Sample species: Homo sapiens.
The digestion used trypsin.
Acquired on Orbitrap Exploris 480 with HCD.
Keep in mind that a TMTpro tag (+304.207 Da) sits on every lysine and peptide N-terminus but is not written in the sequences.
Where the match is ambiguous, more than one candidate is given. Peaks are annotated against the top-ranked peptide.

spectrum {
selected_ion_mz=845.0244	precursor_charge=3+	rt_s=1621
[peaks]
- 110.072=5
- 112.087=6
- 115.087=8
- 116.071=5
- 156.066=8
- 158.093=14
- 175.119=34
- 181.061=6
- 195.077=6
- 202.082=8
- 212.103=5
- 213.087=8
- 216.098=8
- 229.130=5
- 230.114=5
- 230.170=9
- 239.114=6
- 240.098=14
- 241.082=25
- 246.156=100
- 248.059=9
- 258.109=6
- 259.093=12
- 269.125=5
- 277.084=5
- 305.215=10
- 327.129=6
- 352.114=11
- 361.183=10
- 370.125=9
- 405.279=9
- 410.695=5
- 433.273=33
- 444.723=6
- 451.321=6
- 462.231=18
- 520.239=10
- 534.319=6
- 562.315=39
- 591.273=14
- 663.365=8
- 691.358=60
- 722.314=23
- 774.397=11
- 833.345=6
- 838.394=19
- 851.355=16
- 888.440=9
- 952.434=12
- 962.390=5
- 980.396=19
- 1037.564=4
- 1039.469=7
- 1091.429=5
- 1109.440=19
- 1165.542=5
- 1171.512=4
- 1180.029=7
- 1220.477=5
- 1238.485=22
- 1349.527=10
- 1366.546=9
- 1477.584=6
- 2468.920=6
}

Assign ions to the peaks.
175.119	y1 +R
246.156	y2 +A
361.183	y3 +D
462.231	y4 +T
591.273	y5 +E
722.314	y6 +M
851.355	y7 +E
980.396	y8 +E
1109.440	y9 +E
1238.485	y10 +E
1366.546	y11 +Q
433.273	b1 +Q
562.315	b2 +E
691.358	b3 +E
838.394	b4 +M(+15.99)
952.434	b5 +N
1039.469	b6 +S
158.093	y1-NH3
229.130	y2-NH3
833.345	y7-H2O
962.390	y8-H2O
1091.429	y9-H2O
1220.477	y10-H2O
1349.527	y11-NH3
1477.584	y12-NH3
774.397	b4-CH4SO
888.440	b5-CH4SO
405.279	a1
534.319	a2
663.365	a3
202.082	internal NS
216.098	internal SQ
230.114	internal QE-CO
240.098	internal QE-H2O
241.082	internal EE-H2O
258.109	internal QE
259.093	internal EE
277.084	internal EM(+15.99)
112.087	R-NH3 immonium
305.215	whole tag

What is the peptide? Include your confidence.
{"QEEM(+15.99)NSQQEEEEMETDAR": "almost certain, 99%"}

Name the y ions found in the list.
y1, y2, y3, y4, y5, y6, y7, y8, y9, y10 and y11.

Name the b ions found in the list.
b1, b2, b3, b4, b5 and b6.

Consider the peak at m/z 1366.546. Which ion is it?
Peak m/z 1366.546 -> y11: the last 11 residues (QEEEEMETDAR), charge 1+.